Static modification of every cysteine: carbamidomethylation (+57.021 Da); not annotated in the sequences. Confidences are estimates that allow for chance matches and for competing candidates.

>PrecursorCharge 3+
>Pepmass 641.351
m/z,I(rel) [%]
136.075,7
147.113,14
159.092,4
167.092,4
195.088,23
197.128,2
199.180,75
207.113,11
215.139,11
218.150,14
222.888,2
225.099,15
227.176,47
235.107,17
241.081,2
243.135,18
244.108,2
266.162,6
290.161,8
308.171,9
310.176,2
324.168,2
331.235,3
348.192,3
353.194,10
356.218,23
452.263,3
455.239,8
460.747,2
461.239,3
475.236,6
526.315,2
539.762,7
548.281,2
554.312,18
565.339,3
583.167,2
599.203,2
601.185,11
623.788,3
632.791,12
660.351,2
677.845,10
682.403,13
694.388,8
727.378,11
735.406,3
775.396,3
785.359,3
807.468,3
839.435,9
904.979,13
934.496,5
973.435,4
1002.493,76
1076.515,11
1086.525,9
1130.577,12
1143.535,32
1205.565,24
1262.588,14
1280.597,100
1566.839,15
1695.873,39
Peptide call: ILELVSHKPMNAEEIAK
Estimated confidence: confident, 99%
Alternative assignments: -
Modified residues: none
Formula: C85H144N22O26S
From protein: Putative transcriptional regulator, ArsR family (NVIE_005180, A0A060HDA8)
Residues: 38-54
Precursor neutral mass: 1921.031 Da
Ions assigned:
ion	m/z
y1	147.11
y2	218.15
y3	331.24
y6	660.35
y9	1002.49
y10	1130.58
y12++	677.85
y13++	727.38
y14	1566.84
y15	1695.87
y16++	904.98
b2	227.18
b3	356.22
y15-H2O++	839.44
b8-NH3++	452.26
a2	199.18
internal LE-CO	215.14
internal SH	225.10
internal LE	243.14
internal HK	266.16
internal VSH	324.17
internal SHK	353.19

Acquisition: Organism(s): Nitrososphaera viennensis EN76. Biomass filtered, bead-beating lysis, TRIzol protein extraction, methanol/acetone wash, in-solution Lys-C/trypsin digestion, desalting; 0.5 µg peptides on EASY-Spray C18, label-free DDA HCD on Q Exactive Plus. Recorded for this sample: strain: EN76; material: cells; treatment: copper limitation (TETA chelator); time: 13 days; extract: TRIzol protein extract. Proteins were proteolysed with trypsin. Instrument = Q Exactive Plus. Fragments with a clear isotope pattern were recalculated as singly charged ions.